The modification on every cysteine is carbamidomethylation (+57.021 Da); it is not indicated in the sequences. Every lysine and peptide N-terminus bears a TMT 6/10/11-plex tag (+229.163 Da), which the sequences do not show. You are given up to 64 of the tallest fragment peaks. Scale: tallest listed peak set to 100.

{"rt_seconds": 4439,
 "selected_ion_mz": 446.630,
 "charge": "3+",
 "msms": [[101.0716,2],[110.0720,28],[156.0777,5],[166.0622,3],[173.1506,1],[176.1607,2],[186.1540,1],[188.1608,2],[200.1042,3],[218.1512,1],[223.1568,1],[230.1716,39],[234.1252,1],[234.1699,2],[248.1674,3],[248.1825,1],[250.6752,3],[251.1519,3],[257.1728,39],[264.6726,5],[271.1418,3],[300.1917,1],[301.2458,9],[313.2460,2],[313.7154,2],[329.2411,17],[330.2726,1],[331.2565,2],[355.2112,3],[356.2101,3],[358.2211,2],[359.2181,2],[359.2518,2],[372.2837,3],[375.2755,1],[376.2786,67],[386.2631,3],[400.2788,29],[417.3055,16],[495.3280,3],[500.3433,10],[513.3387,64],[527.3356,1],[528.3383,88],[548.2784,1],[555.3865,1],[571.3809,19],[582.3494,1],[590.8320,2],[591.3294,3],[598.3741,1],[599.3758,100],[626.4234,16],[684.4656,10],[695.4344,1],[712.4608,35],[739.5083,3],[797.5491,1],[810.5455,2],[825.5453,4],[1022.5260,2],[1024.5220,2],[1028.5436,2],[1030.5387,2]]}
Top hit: VAQALIHK, 0.99
Mods: only the fixed ones
Molecular formula: C56[13C]8H110N14[15N]2O14
Calculated mass: 1336.8597 Da
Cleavages seen: 7 of 7
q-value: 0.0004
From protein: Hydrogenase expression/formation protein HypD (Dhaf_3634, B8FQW4)
Residues: 261-268
Organism: Desulfitobacterium hafniense
Neutral mass: 1336.868 Da
Order not fixed by the main ion series: none
Peak identities:
376.2786: y1
513.3387: y2
257.1728: y2²⁺
626.4234: y3
313.7154: y3²⁺
739.5083: y4
810.5455: y5
329.2411: b1
400.2788: b2
528.3383: b3
599.3758: b4
712.4608: b5
825.5453: b6
359.2518: y1-NH3
495.3280: y2-H2O
582.3494: b4-NH3
695.4344: b5-NH3
301.2458: a1
372.2837: a2
500.3433: a3
571.3809: a4
684.4656: a5
797.5491: a6
200.1042: int(AQ)
223.1568: int(IH-CO)
251.1519: int(IH)
271.1418: int(AQA)
101.0716: imm Q
110.0720: imm H
230.1716: whole tag

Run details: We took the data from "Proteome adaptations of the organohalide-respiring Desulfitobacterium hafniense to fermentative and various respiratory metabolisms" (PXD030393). Sample species: Desulfitobacterium hafniense DCB-2. The sample: strain: DCB-2; material: cells; extract: OFF-Gel peptide fraction; fraction: 12. Proteins were digested with trypsin. Spectra were recorded on Orbitrap Fusion Lumos using HCD fragmentation.